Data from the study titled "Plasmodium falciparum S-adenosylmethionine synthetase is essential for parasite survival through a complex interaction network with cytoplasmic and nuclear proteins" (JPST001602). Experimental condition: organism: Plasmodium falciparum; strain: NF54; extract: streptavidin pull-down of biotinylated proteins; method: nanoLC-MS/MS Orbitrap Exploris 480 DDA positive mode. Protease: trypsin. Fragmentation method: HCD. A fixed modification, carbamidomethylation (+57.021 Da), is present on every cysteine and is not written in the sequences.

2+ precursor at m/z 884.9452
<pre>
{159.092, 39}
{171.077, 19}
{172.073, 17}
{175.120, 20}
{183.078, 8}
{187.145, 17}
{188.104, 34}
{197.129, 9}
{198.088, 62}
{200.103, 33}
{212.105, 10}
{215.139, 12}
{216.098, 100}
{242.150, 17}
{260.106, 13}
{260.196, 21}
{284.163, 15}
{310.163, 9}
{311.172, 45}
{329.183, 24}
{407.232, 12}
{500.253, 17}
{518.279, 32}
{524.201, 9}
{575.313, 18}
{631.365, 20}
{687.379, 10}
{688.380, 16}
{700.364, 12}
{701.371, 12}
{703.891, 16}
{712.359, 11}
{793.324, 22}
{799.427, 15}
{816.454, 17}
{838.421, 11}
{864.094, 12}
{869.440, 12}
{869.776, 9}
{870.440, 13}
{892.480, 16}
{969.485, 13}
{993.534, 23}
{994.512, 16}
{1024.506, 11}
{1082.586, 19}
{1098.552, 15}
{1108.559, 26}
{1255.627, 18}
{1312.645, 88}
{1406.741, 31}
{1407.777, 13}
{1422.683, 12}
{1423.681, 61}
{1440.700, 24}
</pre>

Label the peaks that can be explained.
187.145 is int(TI-CO); 188.104 is a2; 197.129 is int(TI-H2O); 198.088 is b2-H2O; 215.139 is int(TI); 216.098 is b2; 242.150 is int(IQ); 260.196 is y2; 311.172 is b3-H2O; 329.183 is b3; 518.279 is y4; 631.365 is y5; 892.480 is y7; 993.534 is y8; 1108.559 is y9; 1255.627 is y10; 1312.645 is y11; 1422.683 is y12-H2O; 1423.681 is y12-NH3; 1440.700 is y12

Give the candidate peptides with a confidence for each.
#1 NTIQGFDTNFIEELK - 99%

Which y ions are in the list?
y2, y4, y5, y7, y8, y9, y10, y11 and y12.

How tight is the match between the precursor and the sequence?
The error is +4.5 ppm, given a calculated m/z of 884.9412.